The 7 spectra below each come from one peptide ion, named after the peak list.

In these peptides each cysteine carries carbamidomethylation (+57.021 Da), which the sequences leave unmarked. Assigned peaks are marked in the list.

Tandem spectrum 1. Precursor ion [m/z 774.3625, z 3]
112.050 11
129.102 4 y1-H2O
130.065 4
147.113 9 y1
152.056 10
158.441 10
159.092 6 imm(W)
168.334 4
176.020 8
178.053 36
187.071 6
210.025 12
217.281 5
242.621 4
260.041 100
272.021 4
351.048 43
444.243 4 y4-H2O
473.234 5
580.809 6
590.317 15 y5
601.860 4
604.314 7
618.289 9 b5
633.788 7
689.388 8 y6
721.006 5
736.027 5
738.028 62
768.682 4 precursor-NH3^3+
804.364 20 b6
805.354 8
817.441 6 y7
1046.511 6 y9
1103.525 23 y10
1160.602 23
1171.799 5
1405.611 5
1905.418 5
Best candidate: M[Oxidation]KNIDWLDGEGNDQVQESVK (probable)
Bonds covered: 8 of 19 | From protein: Respiratory nitrate reductase 1 alpha chain (narG, P09152)

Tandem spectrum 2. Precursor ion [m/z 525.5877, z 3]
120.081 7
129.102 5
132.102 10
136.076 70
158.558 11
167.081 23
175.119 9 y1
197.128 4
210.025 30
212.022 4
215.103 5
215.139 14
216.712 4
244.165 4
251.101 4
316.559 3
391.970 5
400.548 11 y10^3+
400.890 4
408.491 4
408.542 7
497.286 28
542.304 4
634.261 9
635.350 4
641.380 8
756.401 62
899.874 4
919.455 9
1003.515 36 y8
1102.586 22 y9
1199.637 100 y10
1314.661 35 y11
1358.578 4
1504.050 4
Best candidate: EMDPVAMRPMLER (probable)
Bonds covered: 5 of 12 | From protein: 1,4-dihydroxy-2-naphthoate octaprenyltransferase (menA, P32166)

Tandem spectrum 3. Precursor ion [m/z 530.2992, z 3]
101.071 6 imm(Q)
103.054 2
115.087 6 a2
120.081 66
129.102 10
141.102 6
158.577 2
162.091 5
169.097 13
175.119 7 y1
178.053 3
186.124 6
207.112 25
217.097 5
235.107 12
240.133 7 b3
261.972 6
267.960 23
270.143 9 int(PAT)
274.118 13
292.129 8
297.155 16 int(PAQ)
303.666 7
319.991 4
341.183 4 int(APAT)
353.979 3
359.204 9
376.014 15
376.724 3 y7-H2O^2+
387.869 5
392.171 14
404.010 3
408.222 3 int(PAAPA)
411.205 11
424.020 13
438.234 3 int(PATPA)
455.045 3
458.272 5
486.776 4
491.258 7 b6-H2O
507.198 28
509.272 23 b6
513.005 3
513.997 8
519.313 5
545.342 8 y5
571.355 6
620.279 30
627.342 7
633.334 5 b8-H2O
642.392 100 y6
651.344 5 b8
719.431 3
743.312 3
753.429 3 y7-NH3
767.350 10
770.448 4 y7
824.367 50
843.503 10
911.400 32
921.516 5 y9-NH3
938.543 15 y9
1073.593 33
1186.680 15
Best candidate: AAPATPAAPAQPGLLSR (probable)
Bonds covered: 7 of 16 | From protein: Ribonuclease E (rne, P21513)

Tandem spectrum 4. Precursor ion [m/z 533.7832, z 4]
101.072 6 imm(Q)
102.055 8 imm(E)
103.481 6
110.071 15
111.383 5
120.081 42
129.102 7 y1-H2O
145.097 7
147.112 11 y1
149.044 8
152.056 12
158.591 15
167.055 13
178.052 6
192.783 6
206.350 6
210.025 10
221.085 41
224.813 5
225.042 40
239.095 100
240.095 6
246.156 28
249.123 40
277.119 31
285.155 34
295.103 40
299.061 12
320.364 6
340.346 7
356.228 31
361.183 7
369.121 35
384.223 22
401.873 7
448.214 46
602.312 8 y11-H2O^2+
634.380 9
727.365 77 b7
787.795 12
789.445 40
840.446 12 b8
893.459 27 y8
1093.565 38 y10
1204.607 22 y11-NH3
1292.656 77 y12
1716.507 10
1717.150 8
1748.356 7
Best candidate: VVRGDAELAQSISMTRAEAK (probable)
Bonds covered: 5 of 19 | From protein: Biotin carboxylase (accC, Q8X9B6)

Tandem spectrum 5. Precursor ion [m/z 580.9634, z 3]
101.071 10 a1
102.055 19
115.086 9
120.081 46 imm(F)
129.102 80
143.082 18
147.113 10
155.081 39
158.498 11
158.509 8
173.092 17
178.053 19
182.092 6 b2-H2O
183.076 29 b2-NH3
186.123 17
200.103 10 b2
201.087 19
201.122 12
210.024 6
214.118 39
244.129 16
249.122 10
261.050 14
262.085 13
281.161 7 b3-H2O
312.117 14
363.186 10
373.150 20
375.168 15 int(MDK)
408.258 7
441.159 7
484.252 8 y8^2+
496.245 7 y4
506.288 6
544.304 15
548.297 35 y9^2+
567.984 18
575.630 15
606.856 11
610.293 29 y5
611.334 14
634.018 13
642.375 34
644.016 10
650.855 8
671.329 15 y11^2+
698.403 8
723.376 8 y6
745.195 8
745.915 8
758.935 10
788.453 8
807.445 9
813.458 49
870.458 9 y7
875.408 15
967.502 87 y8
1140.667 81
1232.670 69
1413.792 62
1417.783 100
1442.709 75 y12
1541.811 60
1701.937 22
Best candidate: QAVTMDKPFLNAYSR (secure)
Bonds covered: 9 of 14 | From protein: Malate synthase A (aceB, P08997)

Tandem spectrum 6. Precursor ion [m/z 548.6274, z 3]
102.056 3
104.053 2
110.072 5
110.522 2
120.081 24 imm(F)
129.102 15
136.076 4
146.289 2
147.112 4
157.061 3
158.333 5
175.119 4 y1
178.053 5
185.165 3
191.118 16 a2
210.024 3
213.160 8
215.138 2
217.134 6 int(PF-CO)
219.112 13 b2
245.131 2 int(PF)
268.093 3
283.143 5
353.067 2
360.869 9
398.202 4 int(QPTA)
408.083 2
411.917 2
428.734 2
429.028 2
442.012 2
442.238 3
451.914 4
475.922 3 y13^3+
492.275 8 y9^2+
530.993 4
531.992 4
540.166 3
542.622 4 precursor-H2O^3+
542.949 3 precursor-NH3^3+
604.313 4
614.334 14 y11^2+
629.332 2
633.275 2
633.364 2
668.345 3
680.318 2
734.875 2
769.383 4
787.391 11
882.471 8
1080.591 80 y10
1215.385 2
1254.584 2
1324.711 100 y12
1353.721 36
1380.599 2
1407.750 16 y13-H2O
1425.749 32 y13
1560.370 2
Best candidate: AFTPFPPRQPTASAR (probable)
Bonds covered: 6 of 14 | From protein: tRNA-modifying protein YgfZ (ygfZ, Q8XD41)

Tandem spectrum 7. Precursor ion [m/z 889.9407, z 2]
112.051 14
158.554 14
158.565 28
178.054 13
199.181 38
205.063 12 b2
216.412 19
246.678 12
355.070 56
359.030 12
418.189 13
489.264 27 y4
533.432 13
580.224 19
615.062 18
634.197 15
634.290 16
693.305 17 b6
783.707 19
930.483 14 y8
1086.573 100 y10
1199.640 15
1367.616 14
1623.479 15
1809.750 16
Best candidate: M[Oxidation]GFNNLGVDNLVENVK (probable)
Bonds covered: 4 of 15 | From protein: Dihydroorotate dehydrogenase (quinone) (pyrD, P0A7E2)

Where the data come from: Species: Escherichia coli. The study asks which proteins localize E. coli mRNAs to the cell poles. Polar transcripts tagged with MS2 binding sites, or an untagged binding-site control, were expressed in a minicell-producing strain. Proteins bound to MS2-GFP were pulled down from purified minicells with anti-GFP and identified by LC-MS/MS. Minicells purified and lysed; anti-GFP pull-down of MS2-GFP-bound mRNA-protein complexes; on-bead trypsin digestion, C18 stage tips; nano-UPLC (Easy-nLC1000) 240-min gradient on Q Exactive Plus, HCD; MaxQuant/Perseus analysis. For digestion, trypsin was used. The instrument was Q Exactive Plus. Where isotope peaks gave a fragment's charge, it was converted to its singly charged m/z.